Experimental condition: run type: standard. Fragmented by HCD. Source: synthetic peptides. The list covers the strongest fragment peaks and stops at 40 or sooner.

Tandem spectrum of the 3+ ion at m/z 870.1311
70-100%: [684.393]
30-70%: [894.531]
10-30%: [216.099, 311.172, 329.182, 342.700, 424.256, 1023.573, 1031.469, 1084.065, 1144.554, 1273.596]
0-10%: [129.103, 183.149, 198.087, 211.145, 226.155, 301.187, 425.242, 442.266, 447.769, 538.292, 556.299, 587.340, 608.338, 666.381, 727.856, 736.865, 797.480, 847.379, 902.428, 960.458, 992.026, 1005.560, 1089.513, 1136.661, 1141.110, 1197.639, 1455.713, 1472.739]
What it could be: {"QSILPSPKFSEEEIEPLPPTLEK": "90%"}
Mods: none | Precursor error: +1.2 ppm | Precursor neutral mass: 2607.371 Da
Ions assigned:
| m/z | ion |
|---|---|
| 587.340 | y5 |
| 684.393 | y6 |
| 342.700 | y6(2+) |
| 797.480 | y7 |
| 894.531 | y8 |
| 447.769 | y8(2+) |
| 1023.573 | y9 |
| 1136.661 | y10 |
| 992.026 | y17(2+) |
| 1084.065 | y19(2+) |
| 216.099 | b2 |
| 329.182 | b3 |
| 442.266 | b4 |
| 1472.739 | b13 |
| 736.865 | b13(2+) |
| 129.103 | y1-18 |
| 666.381 | y6-18 |
| 1005.560 | y9-18 |
| 198.087 | b2-18 |
| 311.172 | b3-18 |
| 424.256 | b4-18 |
| 425.242 | b4-17 |
| 608.338 | b6-18 |
| 1455.713 | b13-17 |
| 727.856 | b13-18(2+) |
| 301.187 | a3 |
| 183.149 | internal-LP-28 |
| 211.145 | internal-LP |
| 226.155 | internal-PK |
| 538.292 | internal-PPTLE |